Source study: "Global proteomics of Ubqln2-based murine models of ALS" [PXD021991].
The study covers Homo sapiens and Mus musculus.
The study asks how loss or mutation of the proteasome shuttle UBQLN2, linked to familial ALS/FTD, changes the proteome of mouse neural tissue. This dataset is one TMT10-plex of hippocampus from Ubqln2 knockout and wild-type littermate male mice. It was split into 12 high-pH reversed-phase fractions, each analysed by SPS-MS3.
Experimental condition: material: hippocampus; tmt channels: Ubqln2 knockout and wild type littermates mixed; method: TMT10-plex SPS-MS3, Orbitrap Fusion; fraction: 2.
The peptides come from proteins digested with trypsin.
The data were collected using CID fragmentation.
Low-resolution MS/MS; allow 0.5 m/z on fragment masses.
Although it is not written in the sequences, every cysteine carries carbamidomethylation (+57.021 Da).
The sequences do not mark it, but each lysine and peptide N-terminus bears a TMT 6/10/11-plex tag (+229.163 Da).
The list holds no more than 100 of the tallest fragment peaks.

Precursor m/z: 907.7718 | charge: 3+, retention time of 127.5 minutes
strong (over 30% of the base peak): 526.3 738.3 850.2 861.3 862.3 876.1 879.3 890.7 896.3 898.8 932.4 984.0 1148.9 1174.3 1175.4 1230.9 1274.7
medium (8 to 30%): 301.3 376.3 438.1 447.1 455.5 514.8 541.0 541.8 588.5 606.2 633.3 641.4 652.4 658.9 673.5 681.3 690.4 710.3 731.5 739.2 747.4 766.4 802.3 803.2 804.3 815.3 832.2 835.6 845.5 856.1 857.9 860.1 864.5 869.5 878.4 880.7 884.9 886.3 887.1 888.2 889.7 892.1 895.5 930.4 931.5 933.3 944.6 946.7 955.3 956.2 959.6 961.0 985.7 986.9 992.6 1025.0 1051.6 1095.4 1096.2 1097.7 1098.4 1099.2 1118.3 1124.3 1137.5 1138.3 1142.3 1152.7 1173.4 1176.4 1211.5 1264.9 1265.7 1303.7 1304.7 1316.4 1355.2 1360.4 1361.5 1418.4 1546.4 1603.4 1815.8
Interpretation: APGAPDPAPGGWGWGWAGGGGWAGGSR
Estimated probability: 99%
Precursor mass error: +3.7 ppm
Cleavages seen: 16 of 26
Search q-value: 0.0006
Species: Mus musculus
Measured neutral mass: 2720.294 Da
Residues whose order the peaks leave open: P2-A4, P5-D6, P7-A8, G10-W12, G13-W14, A23-G25, S26-R27
Fragment assignments: 447.1 -> y5, 633.3 -> y6, 690.4 -> y7, 747.4 -> y8, 804.3 -> y9, 861.3 -> y10, 932.4 -> y11, 1118.3 -> y12, 1175.4 -> y13, 588.5 -> y13(2+), 860.1 -> y18(2+), 1815.8 -> y19, 992.6 -> y21(2+), 1098.4 -> y23(2+), 1211.5 -> y26(2+), 526.3 -> b4, 738.3 -> b6, 1303.7 -> b12, 802.3 -> b15(2+), 895.5 -> b16(2+), 959.6 -> b18(2+), 1230.9 -> b25(2+), 878.4 -> a8, 681.3 -> y14(2+) or b13(2+), 710.3 -> a6 or y15(2+), 739.2 -> b6 iso1, 862.3 -> y10 iso1, 933.3 -> y11 iso1, 1176.4 -> y13 iso1, 1304.7 -> b12 iso1